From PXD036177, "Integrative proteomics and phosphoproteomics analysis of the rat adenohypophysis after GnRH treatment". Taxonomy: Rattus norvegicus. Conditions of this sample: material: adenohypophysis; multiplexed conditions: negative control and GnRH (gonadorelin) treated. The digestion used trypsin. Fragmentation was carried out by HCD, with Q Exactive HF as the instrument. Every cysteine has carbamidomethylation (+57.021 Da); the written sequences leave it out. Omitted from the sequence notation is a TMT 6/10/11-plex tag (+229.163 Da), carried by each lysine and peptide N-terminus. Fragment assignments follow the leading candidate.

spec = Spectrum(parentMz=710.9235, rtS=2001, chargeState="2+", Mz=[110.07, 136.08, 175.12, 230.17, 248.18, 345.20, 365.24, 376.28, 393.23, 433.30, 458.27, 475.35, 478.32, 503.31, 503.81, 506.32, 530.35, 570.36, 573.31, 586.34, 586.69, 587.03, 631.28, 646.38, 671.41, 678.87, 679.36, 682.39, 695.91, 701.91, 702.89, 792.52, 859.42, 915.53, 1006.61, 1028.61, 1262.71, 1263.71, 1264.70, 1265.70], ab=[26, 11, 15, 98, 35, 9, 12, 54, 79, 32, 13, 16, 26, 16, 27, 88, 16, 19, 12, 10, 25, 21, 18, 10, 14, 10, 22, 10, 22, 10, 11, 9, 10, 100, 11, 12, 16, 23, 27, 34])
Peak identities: imm H = 110.07; imm Y = 136.08; cleaved tag = 230.17; a1+ = 365.24; y1+ = 376.28; b1+ = 393.23; y2+ = 433.30; y6++ = 458.27; a2+ = 478.32; b2+ = 506.32; y3+ = 570.36; y4+ = 671.41; parent-H2O++ = 701.91; y6+ = 915.53; y7+ = 1028.61
Call: YIPFTHGK, probability 0.99
PTMs: only the fixed ones; Calculated mass: 1419.8280 Da; From protein: Protein RER1 (Rer1, Q498C8); Protein's organism: Rattus norvegicus; Precursor neutral mass: 1419.832 Da